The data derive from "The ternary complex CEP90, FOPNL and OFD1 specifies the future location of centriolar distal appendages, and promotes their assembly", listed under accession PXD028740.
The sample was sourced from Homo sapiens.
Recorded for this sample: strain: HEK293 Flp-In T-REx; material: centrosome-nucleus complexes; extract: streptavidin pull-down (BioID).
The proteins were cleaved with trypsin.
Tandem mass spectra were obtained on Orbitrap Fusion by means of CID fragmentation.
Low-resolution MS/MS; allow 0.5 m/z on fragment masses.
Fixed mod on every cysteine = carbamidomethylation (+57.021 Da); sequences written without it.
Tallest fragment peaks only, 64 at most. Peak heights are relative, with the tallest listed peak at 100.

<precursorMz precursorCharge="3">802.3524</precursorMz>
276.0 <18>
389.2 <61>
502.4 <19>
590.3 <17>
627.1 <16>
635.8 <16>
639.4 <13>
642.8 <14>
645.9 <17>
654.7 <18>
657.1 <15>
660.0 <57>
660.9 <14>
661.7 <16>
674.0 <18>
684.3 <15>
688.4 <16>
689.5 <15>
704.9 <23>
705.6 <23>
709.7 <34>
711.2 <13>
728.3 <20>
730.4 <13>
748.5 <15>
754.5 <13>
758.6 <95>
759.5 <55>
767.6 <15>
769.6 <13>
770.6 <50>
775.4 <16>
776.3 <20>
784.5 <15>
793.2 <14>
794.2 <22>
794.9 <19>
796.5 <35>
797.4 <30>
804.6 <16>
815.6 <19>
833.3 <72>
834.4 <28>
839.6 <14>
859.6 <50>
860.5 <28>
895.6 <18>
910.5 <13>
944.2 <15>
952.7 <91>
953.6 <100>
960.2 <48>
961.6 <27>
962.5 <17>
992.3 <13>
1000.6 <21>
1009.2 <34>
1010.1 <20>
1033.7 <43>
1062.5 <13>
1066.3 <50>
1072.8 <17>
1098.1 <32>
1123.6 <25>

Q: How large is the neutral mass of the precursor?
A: First m/z − 1.00728, then × 3: 2404.035 Da.

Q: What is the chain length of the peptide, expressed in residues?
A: 20 residues in total.

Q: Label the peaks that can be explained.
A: 590.3 -> y_5, 776.3 -> y_6 +W, 833.3 -> y_7 +G, 961.6 -> y_8 +Q, 709.7 -> y_12++, 758.6 -> y_13++ +P, 859.6 -> y_15++ +SD, 952.7 -> y_16++ +W, 1009.2 -> y_17++ +L, 276.0 -> b_2 +CD, 389.2 -> b_3 +L, 502.4 -> b_4 +L, 688.4 -> b_5 +W, 775.4 -> b_6 +S, 815.6 -> b_14++, 796.5 -> p-H2O+++, 834.4 -> y_7 iso1, 962.5 -> y_8 iso1

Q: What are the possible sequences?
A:
1. CDLLWSDPDKDVQGWGENDR (99%)